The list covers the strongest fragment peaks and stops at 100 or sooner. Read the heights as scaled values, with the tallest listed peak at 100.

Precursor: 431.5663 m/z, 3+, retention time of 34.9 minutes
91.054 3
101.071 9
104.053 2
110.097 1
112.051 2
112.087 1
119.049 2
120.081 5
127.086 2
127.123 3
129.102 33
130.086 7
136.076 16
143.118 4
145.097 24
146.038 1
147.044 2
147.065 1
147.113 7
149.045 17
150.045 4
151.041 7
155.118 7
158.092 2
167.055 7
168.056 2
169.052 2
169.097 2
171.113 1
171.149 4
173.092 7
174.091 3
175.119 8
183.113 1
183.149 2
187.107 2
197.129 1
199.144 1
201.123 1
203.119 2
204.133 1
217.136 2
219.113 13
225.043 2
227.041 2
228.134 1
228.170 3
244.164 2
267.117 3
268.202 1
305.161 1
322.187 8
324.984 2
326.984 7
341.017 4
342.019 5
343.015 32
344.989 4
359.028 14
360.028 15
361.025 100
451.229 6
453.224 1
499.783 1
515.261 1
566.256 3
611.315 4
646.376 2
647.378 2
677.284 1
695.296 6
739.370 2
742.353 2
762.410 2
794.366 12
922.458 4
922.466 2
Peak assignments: 175.119 -> y1+ +R; 322.187 -> y2+ +F; 451.229 -> y3+ +E; 566.256 -> y4+ +D; 695.296 -> y5+ +E; 794.366 -> y6+ +V; 922.466 -> y7+ +K; 173.092 -> b2+ +TA; 158.092 -> y1-NH3+; 305.161 -> y2-NH3+; 677.284 -> y5-H2O+; 453.224 -> y7-NH3++; 145.097 -> a2+; 244.164 -> a3+; 112.087 -> immonium R-NH3; 120.081 -> immonium F
Interpretation: TAVVKVEDEFR
Certainty: high, 99%
Theoretical neutral mass: 1291.6772 Da | Precursor error: -0.1 ppm | Matched intensity: 19% | Cleavages seen: 8 of 10 | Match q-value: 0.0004 | Measured neutral mass: 1291.677 Da

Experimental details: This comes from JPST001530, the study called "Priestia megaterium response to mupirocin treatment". The biological material was derived from Priestia megaterium NBRC 15308 = ATCC 14581. Sample conditions: strain: NBRC 15308 (ATCC 14581). Peptides were generated by digestion with trypsin. MS used: Q Exactive.